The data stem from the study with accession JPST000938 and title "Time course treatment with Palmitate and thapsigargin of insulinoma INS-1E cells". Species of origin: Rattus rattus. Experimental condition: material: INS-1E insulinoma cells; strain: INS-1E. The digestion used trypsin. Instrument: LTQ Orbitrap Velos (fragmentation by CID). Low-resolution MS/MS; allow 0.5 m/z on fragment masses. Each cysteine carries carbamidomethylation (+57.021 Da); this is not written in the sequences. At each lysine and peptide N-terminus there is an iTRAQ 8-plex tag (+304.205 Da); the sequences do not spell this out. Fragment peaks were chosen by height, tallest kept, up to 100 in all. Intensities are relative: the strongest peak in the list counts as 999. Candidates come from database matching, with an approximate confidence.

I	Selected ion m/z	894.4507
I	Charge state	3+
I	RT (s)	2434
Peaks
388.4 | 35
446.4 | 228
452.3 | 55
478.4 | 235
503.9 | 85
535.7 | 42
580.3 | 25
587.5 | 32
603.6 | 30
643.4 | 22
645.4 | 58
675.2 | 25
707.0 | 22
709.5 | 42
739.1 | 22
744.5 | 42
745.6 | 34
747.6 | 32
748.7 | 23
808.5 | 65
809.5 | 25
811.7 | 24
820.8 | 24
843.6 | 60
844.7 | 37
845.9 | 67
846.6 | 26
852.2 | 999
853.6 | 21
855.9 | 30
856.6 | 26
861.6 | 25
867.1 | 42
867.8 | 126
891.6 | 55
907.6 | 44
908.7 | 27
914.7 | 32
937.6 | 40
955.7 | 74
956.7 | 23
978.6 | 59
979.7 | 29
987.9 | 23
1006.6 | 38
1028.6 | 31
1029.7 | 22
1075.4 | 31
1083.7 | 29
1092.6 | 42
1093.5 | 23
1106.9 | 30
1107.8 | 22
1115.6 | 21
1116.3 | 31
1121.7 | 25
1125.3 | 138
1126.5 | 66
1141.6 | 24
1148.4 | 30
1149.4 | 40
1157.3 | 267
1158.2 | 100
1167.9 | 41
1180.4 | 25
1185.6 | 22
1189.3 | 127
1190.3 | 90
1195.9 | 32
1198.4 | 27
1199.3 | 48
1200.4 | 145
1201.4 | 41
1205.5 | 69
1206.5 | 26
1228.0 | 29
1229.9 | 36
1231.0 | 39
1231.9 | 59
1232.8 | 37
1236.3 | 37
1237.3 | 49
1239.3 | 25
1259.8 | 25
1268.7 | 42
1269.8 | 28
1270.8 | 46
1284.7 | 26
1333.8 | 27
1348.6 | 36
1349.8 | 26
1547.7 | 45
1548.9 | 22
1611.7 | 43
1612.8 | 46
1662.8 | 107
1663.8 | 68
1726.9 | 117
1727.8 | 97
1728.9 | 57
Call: M[Oxidation]QEVVANLQYDDGSGM[Oxidation]KR
Estimated confidence: almost certain, 99%
Matched intensity: 34%
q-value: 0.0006
Protein: DNA damage-binding protein 1 (Ddb1, Q9ESW0)
Location: 1105-1122
Residues whose order the peaks leave open: L8-Q9, G13-S14, G15-R18
Labelled peaks:
m/z 452.3: b1
m/z 478.4: y6^2
m/z 580.3: b2
m/z 709.5: b3
m/z 808.5: b4
m/z 809.5: b4 iso1
m/z 811.7: y4
m/z 852.2: y12^2
m/z 907.6: b5
m/z 908.7: b5 iso1
m/z 978.6: b6
m/z 979.7: b6 iso1
m/z 1092.6: b7
m/z 1093.5: b7 iso1
m/z 1115.6: y17^2
m/z 1185.6: y8
m/z 1333.8: b9
m/z 1348.6: y9
m/z 1349.8: y9 iso1
m/z 1726.9: b12
m/z 1727.8: b12 iso1